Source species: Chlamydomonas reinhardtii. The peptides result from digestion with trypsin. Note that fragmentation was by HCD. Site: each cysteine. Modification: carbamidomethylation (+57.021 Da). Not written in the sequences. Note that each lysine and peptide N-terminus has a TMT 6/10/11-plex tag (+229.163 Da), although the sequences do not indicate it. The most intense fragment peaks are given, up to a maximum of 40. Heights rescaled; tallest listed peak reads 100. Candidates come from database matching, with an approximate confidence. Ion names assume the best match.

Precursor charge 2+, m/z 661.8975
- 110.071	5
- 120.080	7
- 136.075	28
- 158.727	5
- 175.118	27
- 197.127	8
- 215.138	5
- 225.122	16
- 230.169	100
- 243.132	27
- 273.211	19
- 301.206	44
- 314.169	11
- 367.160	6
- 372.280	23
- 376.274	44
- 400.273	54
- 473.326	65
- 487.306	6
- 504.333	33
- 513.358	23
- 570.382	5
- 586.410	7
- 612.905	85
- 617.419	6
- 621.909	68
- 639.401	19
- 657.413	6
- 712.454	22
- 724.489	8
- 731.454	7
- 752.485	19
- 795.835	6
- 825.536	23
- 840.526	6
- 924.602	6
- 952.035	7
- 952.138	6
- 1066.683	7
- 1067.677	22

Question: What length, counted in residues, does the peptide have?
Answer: 8 residues long.

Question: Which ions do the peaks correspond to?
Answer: cleaved tag (230.17), a1 (273.21), b1 (301.21), a2 (372.28), y1 (376.27), b2 (400.27), y2 (473.33), b3 (513.36), b4 (570.38), y3 (586.41), precursor-H3PO4(2+) (612.91), b5-H3PO4 (639.40), y5-H3PO4 (712.45), b6-H3PO4 (752.49), y6-H3PO4 (825.54), y7-H3PO4 (924.60)

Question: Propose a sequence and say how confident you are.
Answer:
1) AVIGS[+79.9663]LPK (prob. 99%)

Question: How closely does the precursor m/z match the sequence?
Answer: Calculated m/z 661.8961 implies an error of +2.1 ppm.

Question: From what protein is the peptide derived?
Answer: ATP-grasp domain-containing protein (CHLRE_13g582800v5, A0A2K3D0I5), residues 131 to 138.

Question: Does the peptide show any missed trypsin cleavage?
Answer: The peptide contains none.

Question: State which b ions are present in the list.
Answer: b1, b2, b3 and b4.